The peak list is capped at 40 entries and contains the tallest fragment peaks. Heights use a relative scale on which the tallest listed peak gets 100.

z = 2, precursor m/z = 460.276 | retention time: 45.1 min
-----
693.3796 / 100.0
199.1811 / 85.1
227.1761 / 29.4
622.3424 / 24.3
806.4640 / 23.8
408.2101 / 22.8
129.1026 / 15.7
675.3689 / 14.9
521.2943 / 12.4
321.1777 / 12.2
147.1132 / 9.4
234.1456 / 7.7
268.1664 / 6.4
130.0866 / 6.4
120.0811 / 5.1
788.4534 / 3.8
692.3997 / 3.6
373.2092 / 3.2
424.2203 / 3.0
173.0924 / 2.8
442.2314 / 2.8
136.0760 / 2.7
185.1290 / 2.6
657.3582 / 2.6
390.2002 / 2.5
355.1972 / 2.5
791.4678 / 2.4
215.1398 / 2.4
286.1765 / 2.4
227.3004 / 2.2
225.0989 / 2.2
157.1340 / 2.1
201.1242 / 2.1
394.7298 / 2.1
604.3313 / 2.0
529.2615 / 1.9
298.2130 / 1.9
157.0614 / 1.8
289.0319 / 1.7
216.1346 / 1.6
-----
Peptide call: LLATLSSSK
Conf.: confident
Modifications: none
Formula: C40H74N10O14
Share of listed intensity explained: 92%
Backbone bonds with an ion: 8 of 8
Fragment assignments: y7 at 693.3796; a2 at 199.1811; b2 at 227.1761; y6 at 622.3424; y8 at 806.4640; y4 at 408.2101; y1-H2O at 129.1026; y7-H2O at 675.3689; y5 at 521.2943; y3 at 321.1777; y1 at 147.1132; y2 at 234.1456; int(LAT-H2O) at 268.1664; y1-NH3 at 130.0866; y8-H2O at 788.4534; int(ATLS) at 373.2092; int(AT) at 173.0924; int(LA) at 185.1290; y4-H2O at 390.2002; int(TL) at 215.1398; int(LAT) at 286.1765; int(LA-CO) at 157.1340; int(LS) at 201.1242; y8-H2O^2 at 394.7298; y6-H2O at 604.3313; b3 at 298.2130; y2-H2O at 216.1346

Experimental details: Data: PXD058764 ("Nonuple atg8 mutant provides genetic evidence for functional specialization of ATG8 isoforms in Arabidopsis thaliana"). Taxonomy: Arabidopsis thaliana. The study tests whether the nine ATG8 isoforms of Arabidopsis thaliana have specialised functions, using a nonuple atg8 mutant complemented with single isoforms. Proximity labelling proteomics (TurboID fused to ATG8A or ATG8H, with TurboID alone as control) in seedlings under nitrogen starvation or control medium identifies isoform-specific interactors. The sample: strain: Col-0; material: seedlings, 7-day-old; extract: streptavidin pull-down of biotinylated proteins, on-bead trypsin digest. The digestion used trypsin. Run on Orbitrap Exploris 480, fragmented with HCD.